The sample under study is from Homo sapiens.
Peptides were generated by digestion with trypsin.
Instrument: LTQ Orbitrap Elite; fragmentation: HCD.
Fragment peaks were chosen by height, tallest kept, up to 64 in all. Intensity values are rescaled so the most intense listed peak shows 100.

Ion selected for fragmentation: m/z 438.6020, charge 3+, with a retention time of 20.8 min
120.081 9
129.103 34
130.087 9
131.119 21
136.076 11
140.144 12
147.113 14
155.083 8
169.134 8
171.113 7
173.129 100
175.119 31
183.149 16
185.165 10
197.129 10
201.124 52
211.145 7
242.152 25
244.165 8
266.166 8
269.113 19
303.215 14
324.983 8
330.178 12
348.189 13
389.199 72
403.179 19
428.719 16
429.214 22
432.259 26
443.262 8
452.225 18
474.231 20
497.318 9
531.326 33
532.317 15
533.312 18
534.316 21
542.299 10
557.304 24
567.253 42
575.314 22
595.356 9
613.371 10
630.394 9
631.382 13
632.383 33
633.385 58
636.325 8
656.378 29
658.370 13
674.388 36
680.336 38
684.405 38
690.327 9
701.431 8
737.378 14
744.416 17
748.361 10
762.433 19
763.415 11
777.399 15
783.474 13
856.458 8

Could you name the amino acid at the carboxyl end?
Arginine (R)

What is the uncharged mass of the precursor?
Applying (m/z − 1.00728) × 3 yields 1312.784 Da.

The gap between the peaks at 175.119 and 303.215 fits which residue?
Observed 128.096, residue mass 128.095, matched to lysine (K).

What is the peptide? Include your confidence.
IRELTAVVQ[Deamidated]KR 99%

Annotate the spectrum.
y1 175.119
y4(2+) 266.166
y2 303.215
y3 432.259
y4 531.326
b5-H2O 595.356
b5 613.371
y5 630.394
b6 684.405
y6 701.431
b7 783.474